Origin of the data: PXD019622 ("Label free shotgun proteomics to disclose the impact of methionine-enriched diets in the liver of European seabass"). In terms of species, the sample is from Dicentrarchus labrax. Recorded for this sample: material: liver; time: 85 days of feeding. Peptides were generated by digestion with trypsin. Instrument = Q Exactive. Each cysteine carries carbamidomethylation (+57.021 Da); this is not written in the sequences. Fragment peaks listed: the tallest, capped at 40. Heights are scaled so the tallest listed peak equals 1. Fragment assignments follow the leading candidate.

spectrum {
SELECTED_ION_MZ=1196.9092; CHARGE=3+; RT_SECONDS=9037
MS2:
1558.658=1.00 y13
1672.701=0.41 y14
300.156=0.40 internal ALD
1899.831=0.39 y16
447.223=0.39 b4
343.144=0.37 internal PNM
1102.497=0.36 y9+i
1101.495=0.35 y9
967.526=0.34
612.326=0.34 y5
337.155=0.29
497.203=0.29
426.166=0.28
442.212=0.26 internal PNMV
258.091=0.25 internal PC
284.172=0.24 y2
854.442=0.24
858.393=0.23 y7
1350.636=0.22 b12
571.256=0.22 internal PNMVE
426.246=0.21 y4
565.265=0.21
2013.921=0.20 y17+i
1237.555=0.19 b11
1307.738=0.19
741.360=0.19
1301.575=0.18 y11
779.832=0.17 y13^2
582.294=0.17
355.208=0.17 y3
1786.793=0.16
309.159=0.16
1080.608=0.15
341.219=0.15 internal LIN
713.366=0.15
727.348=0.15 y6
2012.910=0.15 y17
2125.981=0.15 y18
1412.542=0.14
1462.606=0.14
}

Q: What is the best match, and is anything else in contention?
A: FALDYPNMVEGLLLININPCAEGWMDWAAHK [confident]

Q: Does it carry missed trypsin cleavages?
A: Missed sites: 0.

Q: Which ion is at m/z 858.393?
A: m/z 858.393 is y7: the last 7 residues (MDWAAHK), charge 1+.